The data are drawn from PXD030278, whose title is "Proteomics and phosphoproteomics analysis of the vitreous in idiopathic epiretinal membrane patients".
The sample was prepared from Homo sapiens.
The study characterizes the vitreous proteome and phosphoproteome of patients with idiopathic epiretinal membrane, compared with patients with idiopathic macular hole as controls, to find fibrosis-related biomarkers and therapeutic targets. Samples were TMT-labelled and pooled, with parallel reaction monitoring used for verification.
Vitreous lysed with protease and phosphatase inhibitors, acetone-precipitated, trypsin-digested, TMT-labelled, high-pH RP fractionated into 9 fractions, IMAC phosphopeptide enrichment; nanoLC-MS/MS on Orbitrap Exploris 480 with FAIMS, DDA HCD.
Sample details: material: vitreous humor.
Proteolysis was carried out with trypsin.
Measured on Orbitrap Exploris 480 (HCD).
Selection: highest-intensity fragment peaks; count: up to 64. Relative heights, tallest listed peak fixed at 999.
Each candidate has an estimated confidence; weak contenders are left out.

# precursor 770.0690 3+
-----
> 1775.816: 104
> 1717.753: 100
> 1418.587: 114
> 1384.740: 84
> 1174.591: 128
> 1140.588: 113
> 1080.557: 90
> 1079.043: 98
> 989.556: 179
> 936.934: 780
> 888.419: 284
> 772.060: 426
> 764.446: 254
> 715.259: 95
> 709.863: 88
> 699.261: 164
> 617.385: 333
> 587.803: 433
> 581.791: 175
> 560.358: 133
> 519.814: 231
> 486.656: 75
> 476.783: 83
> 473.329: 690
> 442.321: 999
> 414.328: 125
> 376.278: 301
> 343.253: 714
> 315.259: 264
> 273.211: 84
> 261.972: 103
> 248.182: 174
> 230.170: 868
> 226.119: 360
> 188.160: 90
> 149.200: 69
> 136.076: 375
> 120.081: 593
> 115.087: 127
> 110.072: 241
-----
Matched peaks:
376.28,y1+ +K(tmt)
473.33,y2+ +P
560.36,y3+ +S
617.39,y4+ +G
764.45,y5+ +F
989.56,y7+ +PQ
343.25,b1+ +(tmt)-L
442.32,b2+ +V
315.26,a1+
414.33,a2+
226.12,int(PQ)
715.26,int(PPM(ox)EED)
120.08,Imm-F
136.08,Imm-Y
230.17,tag ion
Assignment: (tmt)-LVPPM(ox)EEDYPQFGSPK(tmt)
Probability correct: 99%
PTMs: a TMT 6/10/11-plex tag on the N-terminus, oxidation on M5 and a TMT 6/10/11-plex tag on K16
Monoisotopic mass: 2307.1863 Da
Precursor mass error: -0.5 ppm
Explained intensity: 58%
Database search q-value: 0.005
Organism: Homo sapiens